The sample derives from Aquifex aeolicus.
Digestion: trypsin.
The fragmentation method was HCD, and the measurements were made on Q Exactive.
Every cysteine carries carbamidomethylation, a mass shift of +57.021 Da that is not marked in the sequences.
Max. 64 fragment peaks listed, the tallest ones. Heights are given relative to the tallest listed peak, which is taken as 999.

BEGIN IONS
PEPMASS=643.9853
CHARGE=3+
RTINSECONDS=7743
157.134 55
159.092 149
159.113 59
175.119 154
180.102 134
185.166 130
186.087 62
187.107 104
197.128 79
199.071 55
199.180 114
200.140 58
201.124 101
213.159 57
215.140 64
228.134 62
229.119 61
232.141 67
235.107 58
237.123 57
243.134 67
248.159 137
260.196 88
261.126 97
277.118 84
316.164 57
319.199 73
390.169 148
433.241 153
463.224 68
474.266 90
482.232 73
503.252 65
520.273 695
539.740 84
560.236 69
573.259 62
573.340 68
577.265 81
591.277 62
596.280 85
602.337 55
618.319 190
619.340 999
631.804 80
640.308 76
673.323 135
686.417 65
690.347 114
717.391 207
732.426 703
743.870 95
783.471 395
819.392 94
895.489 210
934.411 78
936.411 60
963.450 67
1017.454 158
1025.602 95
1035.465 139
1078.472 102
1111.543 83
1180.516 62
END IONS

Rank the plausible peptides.
VSFENLEDTYLVSNATK
P(correct): 99%

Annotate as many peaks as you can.
619.340 y6, 732.426 y7, 520.273 y5, 895.489 y8, 1017.454 b9-H2O, 433.241 y4, 1035.465 b9, 248.159 y2, 673.323 b6-NH3, 185.166 int. LV-CO, 690.347 b6, 187.107 b2, 819.392 b7, 277.118 int. FE, 577.265 b5, 934.411 b8, 319.199 y3, 560.236 b5-NH3, 463.224 b4, 243.134 int. LE, 503.252 y5-NH3, 215.140 int. LE-CO, 186.087 int. NA, 1180.516 b10-H2O, 228.134 int. NL, 159.113 a2, 200.140 int. NL-CO, 235.107 int. SF, 316.164 b3-H2O, 213.159 int. LV